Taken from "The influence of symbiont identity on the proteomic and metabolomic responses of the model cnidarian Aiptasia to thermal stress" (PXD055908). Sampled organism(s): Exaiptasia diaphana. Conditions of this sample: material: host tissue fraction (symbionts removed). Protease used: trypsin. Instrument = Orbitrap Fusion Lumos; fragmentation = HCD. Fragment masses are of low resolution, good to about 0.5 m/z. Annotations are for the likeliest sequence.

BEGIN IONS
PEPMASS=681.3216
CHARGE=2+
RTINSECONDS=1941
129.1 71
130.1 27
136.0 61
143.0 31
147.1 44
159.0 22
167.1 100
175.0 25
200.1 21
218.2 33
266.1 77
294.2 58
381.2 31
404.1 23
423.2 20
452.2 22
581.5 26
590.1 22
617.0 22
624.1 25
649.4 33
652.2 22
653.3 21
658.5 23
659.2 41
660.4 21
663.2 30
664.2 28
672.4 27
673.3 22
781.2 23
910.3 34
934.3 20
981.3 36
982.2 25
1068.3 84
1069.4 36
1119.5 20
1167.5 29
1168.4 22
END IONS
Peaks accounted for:
- y_1-H2O+, 129.1
- imm Y, 136.0
- y_1+, 147.1
- a_1+, 167.1
- y_2-H2O+, 200.1
- y_2+, 218.2
- a_2+, 266.1
- b_2+, 294.2
- y_3+, 381.2
- b_3+, 423.2
- y_4+, 452.2
- y_5+ or b_5+, 581.5
- y_6+, 652.2
- p-H2O++, 672.4
- y_7+ or b_7+, 781.2
- b_8+, 910.3
- b_9+, 981.3
- b_9+ isotope, 982.2
- y_10+, 1068.3
- y_10+ isotope, 1069.4
- y_11+, 1167.5
- y_11+ isotope, 1168.4
Best match: H(cam)VEASEAEAYAK
Probability correct: 0.75
Other contenders: (cam)-HVEASEAEAYAK - 0.15